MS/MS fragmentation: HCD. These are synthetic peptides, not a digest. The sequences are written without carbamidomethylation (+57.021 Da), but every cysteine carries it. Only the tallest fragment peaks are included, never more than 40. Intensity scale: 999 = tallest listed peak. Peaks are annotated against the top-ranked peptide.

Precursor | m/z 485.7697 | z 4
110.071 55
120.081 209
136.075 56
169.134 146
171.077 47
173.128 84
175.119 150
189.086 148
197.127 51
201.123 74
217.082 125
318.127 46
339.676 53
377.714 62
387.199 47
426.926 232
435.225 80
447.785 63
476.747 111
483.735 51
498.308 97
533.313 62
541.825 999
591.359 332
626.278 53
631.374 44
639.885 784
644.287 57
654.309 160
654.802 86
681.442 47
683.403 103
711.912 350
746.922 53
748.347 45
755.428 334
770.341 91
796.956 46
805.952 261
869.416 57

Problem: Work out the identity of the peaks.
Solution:
ion	m/z
int PV-CO	169.134
int TS-H2O	171.077
a2	173.128
y1	175.119
int TS	189.086
int PV	197.127
b2	201.123
int SE	217.082
int SET	318.127
y12^3	426.926
y8^2	447.785
y9^2	498.308
y10-NH3^2	533.313
y10^2	541.825
y11^2	591.359
y12-NH3^2	631.374
y12^2	639.885
b7-H2O	644.287
y6	681.442
y13^2	683.403
y14^2	711.912
y15^2	755.428
y16^2	805.952

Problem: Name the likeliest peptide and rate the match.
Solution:
* ISETSGSPVSTGRPKPLAR	very high, 99%

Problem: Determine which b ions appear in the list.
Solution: b2.

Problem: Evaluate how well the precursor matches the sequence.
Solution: Calculated m/z: 485.7694; error: +0.5 ppm.

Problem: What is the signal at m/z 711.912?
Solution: The peak at m/z 711.912 is y14^2: the last 14 residues (GSPVSTGRPKPLAR), charge 2+.